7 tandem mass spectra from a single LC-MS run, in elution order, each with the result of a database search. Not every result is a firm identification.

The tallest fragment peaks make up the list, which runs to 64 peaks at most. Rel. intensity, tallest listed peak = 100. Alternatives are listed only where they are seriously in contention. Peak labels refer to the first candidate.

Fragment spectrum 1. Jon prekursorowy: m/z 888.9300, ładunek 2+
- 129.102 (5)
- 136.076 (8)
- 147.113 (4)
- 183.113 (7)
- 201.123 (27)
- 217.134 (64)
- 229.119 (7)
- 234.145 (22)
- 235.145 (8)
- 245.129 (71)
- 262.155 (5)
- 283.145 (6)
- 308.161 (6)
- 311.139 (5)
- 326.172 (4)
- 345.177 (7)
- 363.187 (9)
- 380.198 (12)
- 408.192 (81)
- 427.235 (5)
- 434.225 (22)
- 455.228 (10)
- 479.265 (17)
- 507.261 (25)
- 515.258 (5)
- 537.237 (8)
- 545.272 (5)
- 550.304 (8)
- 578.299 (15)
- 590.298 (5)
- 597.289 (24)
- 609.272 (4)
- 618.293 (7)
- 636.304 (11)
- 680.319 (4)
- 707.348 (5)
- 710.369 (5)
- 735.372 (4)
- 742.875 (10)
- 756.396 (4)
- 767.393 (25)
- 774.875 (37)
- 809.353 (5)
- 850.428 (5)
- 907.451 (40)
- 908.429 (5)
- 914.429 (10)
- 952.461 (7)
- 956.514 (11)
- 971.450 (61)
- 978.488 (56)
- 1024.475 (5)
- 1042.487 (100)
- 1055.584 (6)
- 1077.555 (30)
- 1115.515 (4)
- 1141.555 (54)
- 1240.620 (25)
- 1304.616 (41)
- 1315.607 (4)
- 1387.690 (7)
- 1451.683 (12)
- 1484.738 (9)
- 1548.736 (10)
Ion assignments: 147.113 -> y(1); 234.145 -> y(2); 363.187 -> y(3); 434.225 -> y(4); 597.289 -> y(5); 710.369 -> y(6); 767.393 -> y(7); 914.429 -> y(8); 971.450 -> y(9); 1042.487 -> y(10); 1141.555 -> y(11); 1304.616 -> y(12); 1451.683 -> y(13); 1548.736 -> y(14); 774.875 -> y(14)(2+); 229.119 -> b(2); 326.172 -> b(3); 636.304 -> b(5); 735.372 -> b(6); 129.102 -> y(1)-H2O; 345.177 -> y(3)-H2O; 850.428 -> y(8)-CH4SO; 907.451 -> y(9)-CH4SO; 978.488 -> y(10)-CH4SO; 1024.475 -> y(10)-H2O; 1077.555 -> y(11)-CH4SO; 1240.620 -> y(12)-CH4SO; 1387.690 -> y(13)-CH4SO; 1484.738 -> y(14)-CH4SO; 742.875 -> y(14)-CH4SO(2+); 308.161 -> b(3)-H2O; 455.228 -> b(4)-H2O; 618.293 -> b(5)-H2O; 201.123 -> a(2); 217.134 -> internal PF-CO; 245.129 -> internal PF; 283.145 -> internal FY-CO; 311.139 -> internal FY; 408.192 -> internal PFY; 507.261 -> internal VPFY; 578.299 -> internal PFYVA; 136.076 -> Y immonium
Peptide call: EVPFYVAGM(+15.99)GLYAESK
Certainty: 0.99
PTMs: oxidation on M9; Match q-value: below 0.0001; Observed mass: 1775.845 Da

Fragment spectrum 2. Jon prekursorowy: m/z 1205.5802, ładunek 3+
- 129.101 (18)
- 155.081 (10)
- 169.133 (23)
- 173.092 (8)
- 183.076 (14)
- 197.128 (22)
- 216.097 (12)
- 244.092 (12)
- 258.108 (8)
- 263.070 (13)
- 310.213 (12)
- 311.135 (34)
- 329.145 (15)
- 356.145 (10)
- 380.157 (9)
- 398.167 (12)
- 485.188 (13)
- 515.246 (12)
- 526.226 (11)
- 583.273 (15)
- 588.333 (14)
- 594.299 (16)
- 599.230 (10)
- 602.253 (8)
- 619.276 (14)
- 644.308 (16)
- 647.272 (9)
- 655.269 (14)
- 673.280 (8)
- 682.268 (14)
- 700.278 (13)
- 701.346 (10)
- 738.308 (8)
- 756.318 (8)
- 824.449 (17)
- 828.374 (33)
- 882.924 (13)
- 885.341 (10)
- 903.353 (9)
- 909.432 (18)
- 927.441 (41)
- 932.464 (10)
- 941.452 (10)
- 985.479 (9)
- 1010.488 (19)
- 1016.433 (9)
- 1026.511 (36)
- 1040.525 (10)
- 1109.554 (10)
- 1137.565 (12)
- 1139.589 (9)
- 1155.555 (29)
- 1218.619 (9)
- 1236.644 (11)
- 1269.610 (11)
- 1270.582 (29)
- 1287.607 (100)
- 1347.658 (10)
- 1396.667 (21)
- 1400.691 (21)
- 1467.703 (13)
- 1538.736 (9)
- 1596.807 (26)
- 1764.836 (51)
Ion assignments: 588.333 -> y(5); 932.464 -> y(8); 1287.607 -> y(11); 644.308 -> y(11)(2+); 1400.691 -> y(12); 1596.807 -> y(14); 329.145 -> b(3); 673.280 -> b(6); 244.092 -> y(2)-H2O; 1269.610 -> y(11)-H2O; 1270.582 -> y(11)-NH3; 183.076 -> b(2)-H2O; 311.135 -> b(3)-H2O; 398.167 -> b(4)-H2O; 526.226 -> b(5)-H2O; 655.269 -> b(6)-H2O; 756.318 -> b(7)-H2O; 903.353 -> b(8)-H2O; 1016.433 -> b(9)-H2O; 1155.555 -> b(20)-H2O(2+); 173.092 -> a(2); 310.213 -> internal PVL; 356.145 -> internal PEE; 485.188 -> internal PEEE; 515.246 -> internal KEEQ; 599.230 -> internal PEEEN; 700.278 -> internal PEEENT
Peptide call: EAQSQETM(+15.99)IEEVLKEEQPVLPEEENTKVVEN
Certainty: 0.60
Observed mass: 3613.719 Da

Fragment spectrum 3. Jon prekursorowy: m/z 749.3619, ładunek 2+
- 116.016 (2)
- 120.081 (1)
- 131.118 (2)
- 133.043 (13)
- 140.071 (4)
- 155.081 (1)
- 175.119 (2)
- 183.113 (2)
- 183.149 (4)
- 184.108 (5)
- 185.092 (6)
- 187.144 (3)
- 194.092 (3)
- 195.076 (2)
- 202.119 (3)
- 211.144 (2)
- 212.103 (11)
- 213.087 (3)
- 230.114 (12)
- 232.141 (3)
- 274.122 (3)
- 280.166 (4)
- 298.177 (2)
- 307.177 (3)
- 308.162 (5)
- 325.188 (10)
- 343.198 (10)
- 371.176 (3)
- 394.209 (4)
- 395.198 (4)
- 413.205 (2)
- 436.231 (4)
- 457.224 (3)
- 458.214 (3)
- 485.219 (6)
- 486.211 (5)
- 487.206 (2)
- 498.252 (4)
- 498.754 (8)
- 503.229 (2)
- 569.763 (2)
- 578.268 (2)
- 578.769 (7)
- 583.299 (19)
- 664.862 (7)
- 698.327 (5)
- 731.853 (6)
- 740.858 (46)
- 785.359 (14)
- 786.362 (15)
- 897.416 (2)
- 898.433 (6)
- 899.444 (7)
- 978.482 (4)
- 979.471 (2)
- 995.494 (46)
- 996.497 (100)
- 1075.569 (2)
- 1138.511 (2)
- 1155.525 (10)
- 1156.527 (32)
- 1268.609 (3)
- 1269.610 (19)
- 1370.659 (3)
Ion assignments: 175.119 -> y(1); 232.141 -> y(2); 436.231 -> y(4); 583.299 -> y(5); 698.327 -> y(6); 785.359 -> y(7); 995.494 -> y(9); 498.252 -> y(9)(2+); 1155.525 -> y(10); 578.268 -> y(10)(2+); 1268.609 -> y(11); 230.114 -> b(2); 343.198 -> b(3); 503.229 -> b(4); 212.103 -> b(2)-H2O; 213.087 -> b(2)-NH3; 325.188 -> b(3)-H2O; 485.219 -> b(4)-H2O; 897.416 -> b(8)-H2O; 202.119 -> a(2); 183.149 -> internal PL-CO; 211.144 -> internal PL; 274.122 -> internal LC(+57.02); 280.166 -> internal PLS-H2O; 298.177 -> internal PLS; 371.176 -> internal LC(+57.02)P; 413.205 -> internal PLSD; 120.081 -> F immonium; 133.043 -> C(cam) immonium
Peptide call: QTLC(+57.02)PLSDFGFGR
Certainty: 0.99
PTMs: carbamidomethylation on C4; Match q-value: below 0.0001; Observed mass: 1496.709 Da

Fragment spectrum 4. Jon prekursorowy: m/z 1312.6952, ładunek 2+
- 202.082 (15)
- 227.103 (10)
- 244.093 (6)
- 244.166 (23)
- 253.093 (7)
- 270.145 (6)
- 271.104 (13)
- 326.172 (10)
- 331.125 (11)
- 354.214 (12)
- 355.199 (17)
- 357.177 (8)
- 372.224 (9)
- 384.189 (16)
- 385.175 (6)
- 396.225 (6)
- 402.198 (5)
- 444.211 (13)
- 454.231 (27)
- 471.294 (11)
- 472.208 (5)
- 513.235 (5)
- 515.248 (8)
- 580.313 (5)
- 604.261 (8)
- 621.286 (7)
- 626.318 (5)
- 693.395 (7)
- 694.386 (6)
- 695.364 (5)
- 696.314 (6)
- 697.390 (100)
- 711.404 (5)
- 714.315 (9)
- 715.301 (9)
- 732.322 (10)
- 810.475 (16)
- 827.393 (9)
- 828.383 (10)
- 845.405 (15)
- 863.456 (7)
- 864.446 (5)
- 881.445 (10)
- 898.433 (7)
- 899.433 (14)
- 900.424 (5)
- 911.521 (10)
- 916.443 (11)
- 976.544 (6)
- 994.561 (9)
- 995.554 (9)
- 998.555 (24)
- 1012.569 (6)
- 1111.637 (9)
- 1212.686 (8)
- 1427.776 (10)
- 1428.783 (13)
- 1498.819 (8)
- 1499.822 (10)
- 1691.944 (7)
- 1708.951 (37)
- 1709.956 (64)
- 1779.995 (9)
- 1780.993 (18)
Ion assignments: 244.166 -> y(2); 372.224 -> y(3); 471.294 -> y(4); 697.390 -> y(6); 810.475 -> y(7); 911.521 -> y(8); 998.555 -> y(9); 1111.637 -> y(10); 1212.686 -> y(11); 1427.776 -> y(13); 1498.819 -> y(14); 1708.951 -> y(16); 1779.995 -> y(17); 202.082 -> b(2); 402.198 -> b(4); 604.261 -> b(6); 732.322 -> b(7); 845.405 -> b(8); 916.443 -> b(9); 354.214 -> y(3)-H2O; 355.199 -> y(3)-NH3; 1691.944 -> y(16)-NH3; 271.104 -> b(3)-H2O; 384.189 -> b(4)-H2O; 385.175 -> b(4)-NH3; 472.208 -> b(5)-NH3; 714.315 -> b(7)-H2O; 715.301 -> b(7)-NH3; 827.393 -> b(8)-H2O; 828.383 -> b(8)-NH3; 898.433 -> b(9)-H2O; 227.103 -> internal PE; 244.093 -> internal DQ; 326.172 -> internal PEV; 331.125 -> internal SDQ; 357.177 -> internal DQL; 396.225 -> internal PLAN; 444.211 -> internal LSDQ; 454.231 -> internal PEVQ; 1428.783 -> y(13)+i; 1499.822 -> y(14)+i; 1709.956 -> y(16)+i; 1780.993 -> y(17)+i
Peptide call: NSSLSDQLAPLANTTLSTLPEVQPK
Certainty: 0.99
PTMs: none; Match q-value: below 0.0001; Observed mass: 2623.376 Da

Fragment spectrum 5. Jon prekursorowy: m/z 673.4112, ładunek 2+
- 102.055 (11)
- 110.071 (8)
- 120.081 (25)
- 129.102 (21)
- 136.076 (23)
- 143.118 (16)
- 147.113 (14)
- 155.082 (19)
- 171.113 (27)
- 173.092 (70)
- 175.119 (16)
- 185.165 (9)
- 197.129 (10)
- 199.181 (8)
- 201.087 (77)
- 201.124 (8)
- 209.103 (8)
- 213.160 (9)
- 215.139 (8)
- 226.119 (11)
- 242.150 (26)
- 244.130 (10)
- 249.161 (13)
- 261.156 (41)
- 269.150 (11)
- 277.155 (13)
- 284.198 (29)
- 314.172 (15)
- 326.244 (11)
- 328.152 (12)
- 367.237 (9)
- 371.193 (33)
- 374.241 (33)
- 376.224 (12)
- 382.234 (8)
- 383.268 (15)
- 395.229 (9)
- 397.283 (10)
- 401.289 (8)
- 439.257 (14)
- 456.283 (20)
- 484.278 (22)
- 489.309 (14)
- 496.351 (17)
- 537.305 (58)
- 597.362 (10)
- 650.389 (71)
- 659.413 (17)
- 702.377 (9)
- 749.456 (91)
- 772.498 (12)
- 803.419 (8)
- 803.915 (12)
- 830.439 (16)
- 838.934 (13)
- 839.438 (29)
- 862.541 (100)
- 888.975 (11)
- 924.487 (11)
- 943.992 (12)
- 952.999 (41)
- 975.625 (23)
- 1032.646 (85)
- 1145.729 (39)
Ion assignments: 147.113 -> y(1); 261.156 -> y(2); 374.241 -> y(3); 537.305 -> y(4); 650.389 -> y(5); 749.456 -> y(6); 862.541 -> y(7); 975.625 -> y(8); 1032.646 -> y(9); 1145.729 -> y(10); 201.087 -> b(2); 314.172 -> b(3); 371.193 -> b(4); 484.278 -> b(5); 597.362 -> b(6); 129.102 -> y(1)-H2O; 244.130 -> y(2)-NH3; 173.092 -> a(2); 456.283 -> a(5); 143.118 -> internal LG-CO; 171.113 -> internal LG; 185.165 -> internal LV-CO; 213.160 -> internal LV; 249.161 -> internal LY-CO; 277.155 -> internal LY; 284.198 -> internal LGL; 326.244 -> internal LLV; 376.224 -> internal VLY; 383.268 -> internal GLLV; 397.283 -> internal LGLL; 489.309 -> internal LVLY; 102.055 -> E immonium; 136.076 -> Y immonium
Peptide call: AELGLLVLYLNK
Certainty: 0.99
PTMs: none; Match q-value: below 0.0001; Observed mass: 1344.808 Da

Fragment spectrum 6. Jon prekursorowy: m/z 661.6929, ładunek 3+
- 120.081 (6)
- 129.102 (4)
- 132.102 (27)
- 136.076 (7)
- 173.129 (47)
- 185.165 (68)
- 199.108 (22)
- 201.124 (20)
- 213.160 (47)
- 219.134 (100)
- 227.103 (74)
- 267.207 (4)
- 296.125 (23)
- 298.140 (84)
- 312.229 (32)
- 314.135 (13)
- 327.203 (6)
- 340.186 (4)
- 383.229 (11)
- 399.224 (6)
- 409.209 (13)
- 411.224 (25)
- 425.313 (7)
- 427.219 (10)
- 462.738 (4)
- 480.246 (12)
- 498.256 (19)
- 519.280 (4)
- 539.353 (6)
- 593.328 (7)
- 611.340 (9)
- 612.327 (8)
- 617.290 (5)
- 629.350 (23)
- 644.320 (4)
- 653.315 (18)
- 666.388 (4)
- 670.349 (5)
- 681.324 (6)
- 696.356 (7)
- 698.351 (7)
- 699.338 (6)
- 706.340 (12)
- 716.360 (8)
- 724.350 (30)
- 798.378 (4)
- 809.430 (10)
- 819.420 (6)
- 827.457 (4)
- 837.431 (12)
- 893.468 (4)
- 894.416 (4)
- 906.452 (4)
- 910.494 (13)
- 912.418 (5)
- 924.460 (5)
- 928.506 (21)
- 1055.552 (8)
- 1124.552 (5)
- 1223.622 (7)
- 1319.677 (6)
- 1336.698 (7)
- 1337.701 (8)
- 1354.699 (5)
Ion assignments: 132.102 -> y(1); 219.134 -> y(2); 629.350 -> y(6); 1055.552 -> y(10); 213.160 -> b(2); 312.229 -> b(3); 425.313 -> b(4); 539.353 -> b(5); 827.457 -> b(9); 928.506 -> b(10); 1354.699 -> b(14); 201.124 -> y(2)-H2O; 611.340 -> y(6)-H2O; 666.388 -> b(7)-NH3; 910.494 -> b(10)-H2O; 1223.622 -> b(13)-H2O; 1336.698 -> b(14)-H2O; 1337.701 -> b(14)-NH3; 185.165 -> a(2); 199.108 -> internal TP; 227.103 -> internal PE; 296.125 -> internal PES-H2O; 298.140 -> internal PEA; 314.135 -> internal PES; 327.203 -> internal VLN; 340.186 -> internal LPE; 411.224 -> internal LPEA; 427.219 -> internal PESL; 498.256 -> internal PEALS; 653.315 -> internal PESLPE
Peptide call: VIVLNGSSGTPESLPEALSI
Certainty: 0.90
PTMs: none; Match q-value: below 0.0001; Observed mass: 1982.057 Da

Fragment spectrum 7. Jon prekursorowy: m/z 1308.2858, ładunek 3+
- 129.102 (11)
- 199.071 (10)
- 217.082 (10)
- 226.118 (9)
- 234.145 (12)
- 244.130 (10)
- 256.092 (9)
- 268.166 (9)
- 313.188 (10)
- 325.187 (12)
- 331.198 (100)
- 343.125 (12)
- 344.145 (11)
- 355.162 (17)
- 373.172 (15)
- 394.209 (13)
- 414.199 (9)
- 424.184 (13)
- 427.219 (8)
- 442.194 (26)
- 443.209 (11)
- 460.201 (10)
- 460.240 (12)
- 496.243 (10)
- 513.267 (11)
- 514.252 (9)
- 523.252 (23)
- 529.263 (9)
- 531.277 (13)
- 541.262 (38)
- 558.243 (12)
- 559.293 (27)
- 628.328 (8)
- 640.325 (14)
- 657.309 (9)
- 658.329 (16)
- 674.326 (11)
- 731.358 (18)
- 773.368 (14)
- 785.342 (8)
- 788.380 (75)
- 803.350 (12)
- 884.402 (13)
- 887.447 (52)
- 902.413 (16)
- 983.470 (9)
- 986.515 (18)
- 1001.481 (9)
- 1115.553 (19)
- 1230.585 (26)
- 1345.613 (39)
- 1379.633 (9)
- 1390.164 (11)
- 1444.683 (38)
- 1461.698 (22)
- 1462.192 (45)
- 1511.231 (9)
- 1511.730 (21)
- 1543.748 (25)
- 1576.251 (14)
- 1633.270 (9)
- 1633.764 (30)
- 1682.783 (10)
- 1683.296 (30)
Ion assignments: 234.145 -> y(2); 331.198 -> y(3); 460.240 -> y(4); 731.358 -> y(7); 788.380 -> y(8); 887.447 -> y(9); 986.515 -> y(10); 1115.553 -> y(11); 1230.585 -> y(12); 1345.613 -> y(13); 1444.683 -> y(14); 1543.748 -> y(15); 1461.698 -> y(28)(2+); 1511.231 -> y(29)(2+); 1633.270 -> y(31)(2+); 244.130 -> b(3); 373.172 -> b(4); 460.201 -> b(5); 773.368 -> b(8); 902.413 -> b(9); 1001.481 -> b(10); 1379.633 -> b(14); 1682.783 -> b(33)(2+); 313.188 -> y(3)-H2O; 443.209 -> y(4)-NH3; 657.309 -> y(6)-NH3; 226.118 -> b(3)-H2O; 355.162 -> b(4)-H2O; 442.194 -> b(5)-H2O; 541.262 -> b(6)-H2O; 640.325 -> b(7)-H2O; 884.402 -> b(9)-H2O; 983.470 -> b(10)-H2O; 129.102 -> a(2); 199.071 -> internal SE-H2O; 217.082 -> internal SE; 344.145 -> internal VDE; 1462.192 -> y(28)(2+)+i; 1511.730 -> y(29)(2+)+i; 1633.764 -> y(31)(2+)+i; 1683.296 -> b(33)(2+)+i
Peptide call: VGSESVVDEVGSSFETIEKGDEVVVDDEVVGGDVEPSK
Certainty: 0.99
PTMs: none; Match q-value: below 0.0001; Observed mass: 3921.836 Da

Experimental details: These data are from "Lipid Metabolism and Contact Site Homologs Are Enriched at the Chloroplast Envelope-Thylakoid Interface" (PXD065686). Organism of origin: Lathyrus oleraceus. The study asks how lipids move from the chloroplast envelope to the thylakoid membrane, testing for direct membrane contacts. Pea chloroplast membranes were split into inner envelope and thylakoid fractions and then separated on continuous sucrose gradients. Serial gradient fractions were profiled by proteomics to find proteins enriched in an intermediate-density membrane population. Pea chloroplasts were lysed, and membranes were separated on discontinuous then continuous sucrose gradients. Fractions were TCA-precipitated, gel-loaded and digested in-gel with trypsin. Peptides were run by nano-LC-MS/MS on a CSH C18 column with an Orbitrap Eclipse and searched with Mascot. The sample: material: chloroplast membrane fraction; extract: sucrose gradient membrane fraction, in-gel tryptic digest. Protease used: trypsin. Source instrument: Orbitrap Eclipse.